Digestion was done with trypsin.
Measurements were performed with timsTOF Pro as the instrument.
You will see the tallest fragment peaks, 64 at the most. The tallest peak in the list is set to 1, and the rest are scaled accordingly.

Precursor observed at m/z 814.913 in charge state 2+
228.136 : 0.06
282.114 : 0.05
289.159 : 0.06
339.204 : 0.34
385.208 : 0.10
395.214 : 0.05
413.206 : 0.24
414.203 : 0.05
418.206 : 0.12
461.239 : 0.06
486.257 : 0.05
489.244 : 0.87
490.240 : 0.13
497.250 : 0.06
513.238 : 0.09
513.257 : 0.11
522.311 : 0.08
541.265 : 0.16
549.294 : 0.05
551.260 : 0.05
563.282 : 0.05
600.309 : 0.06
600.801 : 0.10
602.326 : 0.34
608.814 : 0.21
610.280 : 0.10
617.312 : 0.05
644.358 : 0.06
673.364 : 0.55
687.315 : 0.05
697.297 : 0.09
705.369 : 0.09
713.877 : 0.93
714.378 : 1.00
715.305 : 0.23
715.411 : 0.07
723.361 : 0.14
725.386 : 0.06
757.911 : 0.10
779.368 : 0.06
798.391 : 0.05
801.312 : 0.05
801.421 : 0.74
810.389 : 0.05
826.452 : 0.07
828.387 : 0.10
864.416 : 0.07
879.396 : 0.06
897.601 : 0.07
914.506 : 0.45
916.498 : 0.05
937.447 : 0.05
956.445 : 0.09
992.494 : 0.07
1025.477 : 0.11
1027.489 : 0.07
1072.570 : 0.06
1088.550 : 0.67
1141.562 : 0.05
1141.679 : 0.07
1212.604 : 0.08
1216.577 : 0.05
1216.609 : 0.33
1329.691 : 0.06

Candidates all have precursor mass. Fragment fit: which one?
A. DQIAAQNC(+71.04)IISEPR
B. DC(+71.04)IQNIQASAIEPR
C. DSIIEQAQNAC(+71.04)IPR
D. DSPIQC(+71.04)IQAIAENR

D = DSPIQC(+71.04)IQAIAENR. Matched b and y ions per candidate: 1 for A, 0 for B, 2 for C and 18 for D.

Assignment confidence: high, 99%
Peak assignments: 714.378 (y12^2+ M+1) | 713.877 (y12^2+) | 489.244 (y4) | 801.421 (y7) | 1088.550 (y9) | 673.364 (y6) | 914.506 (y8) | 602.326 (y5) | 339.204 (PIQ internal) | 1216.609 (y10) | 413.206 (b4) | 715.305 (b6) | 608.814 (y10^2+) | 541.265 (b5) | 418.206 (y3) | 385.208 (a4) | 828.387 (b7) | 956.445 (b8) | 697.297 (b6-H2O) | 705.369 (y12-NH3^2+) | 1027.489 (b9) | 289.159 (y2) | 1329.691 (y11) | 687.315 (a6) | 282.114 (b3-H2O) | 810.389 (b7-H2O)